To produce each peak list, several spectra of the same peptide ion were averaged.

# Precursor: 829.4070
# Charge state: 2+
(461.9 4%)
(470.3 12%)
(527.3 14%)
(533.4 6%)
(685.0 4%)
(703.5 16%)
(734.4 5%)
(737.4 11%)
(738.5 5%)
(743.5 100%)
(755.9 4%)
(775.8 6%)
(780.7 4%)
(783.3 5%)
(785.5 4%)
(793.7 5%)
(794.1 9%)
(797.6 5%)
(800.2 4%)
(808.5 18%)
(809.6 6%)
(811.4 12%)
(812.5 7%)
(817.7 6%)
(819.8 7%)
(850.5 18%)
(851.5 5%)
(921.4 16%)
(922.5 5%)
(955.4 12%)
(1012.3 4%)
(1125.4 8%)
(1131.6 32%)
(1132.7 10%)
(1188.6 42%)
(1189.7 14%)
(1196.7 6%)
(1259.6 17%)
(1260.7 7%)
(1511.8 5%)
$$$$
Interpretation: GDPEAGPIAFGIADAEK (0.99)
Modifications: none | Calculated monoisotopic mass: 1656.7995 Da | Explained intensity: 81% | Bonds covered: 10 of 16 | Residues the ladder does not order: G1-D2, P3-E4, P7-I8, G11-I12, D14-E16
Peak identities: 470.3 b5, 527.3 b6, 533.4 y5, 703.5 y7, 734.4 y15-H2O^2+, 737.4 b8, 738.5 b8 isotope, 743.5 y15^2+, 808.5 b9, 809.6 b9 isotope, 850.5 y8, 851.5 y8 isotope, 921.4 y9, 922.5 y9 isotope, 955.4 b10, 1125.4 b12, 1131.6 y11, 1132.7 y11 isotope, 1188.6 y12, 1189.7 y12 isotope, 1196.7 b13, 1259.6 y13, 1260.7 y13 isotope, 1511.8 b16

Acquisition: The sample was obtained from Schizosaccharomyces pombe. How were the ions fragmented? By CID. MS2 resolution: low (0.5 m/z tolerance).